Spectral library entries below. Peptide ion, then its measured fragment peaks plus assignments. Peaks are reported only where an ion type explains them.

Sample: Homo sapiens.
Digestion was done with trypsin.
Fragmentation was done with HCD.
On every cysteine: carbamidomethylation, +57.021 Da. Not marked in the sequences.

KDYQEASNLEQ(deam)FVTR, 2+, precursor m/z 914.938
136.0757 174 Imm-Y
175.1189 201 y1
226.1186 211 b2-H2O
227.1020 84 b2-NH3
244.1292 268 b2
251.1024 125 int(DY-CO)
258.1089 70 int(QE)
259.1393 69 y2-NH3
276.1665 237 y2
279.0968 90 int(DY)
292.1289 145 int(YQ)
329.1456 62 int(QEA)
375.2344 173 y3
389.1831 124 b3-H2O
407.1960 217 b3
518.2253 220 b4-NH3
522.3029 385 y4
535.2511 94 b4
636.2983 57 a5
647.2671 137 b5-NH3
651.3471 355 y5
664.2928 161 b5
718.3068 53 b6-NH3
735.3308 156 b6
780.3905 330 y6
822.3652 91 b7
893.4751 272 y7
905.9321 308 precursor-H2O++
906.4285 566 precursor-NH3++
936.4069 64 b8
990.4907 55 y8-NH3
1007.5176 350 y8
1049.4878 64 b9
1094.5486 861 y9
1165.5845 999 y10
1178.5332 64 b10
1276.6250 99 y11-H2O
1294.6281 780 y11
1307.5798 85 b11
1405.6664 141 y12-NH3
1422.6794 355 y12
1553.7184 57 b13
1585.7521 297 y13
1700.7755 335 y14
Probability: 0.99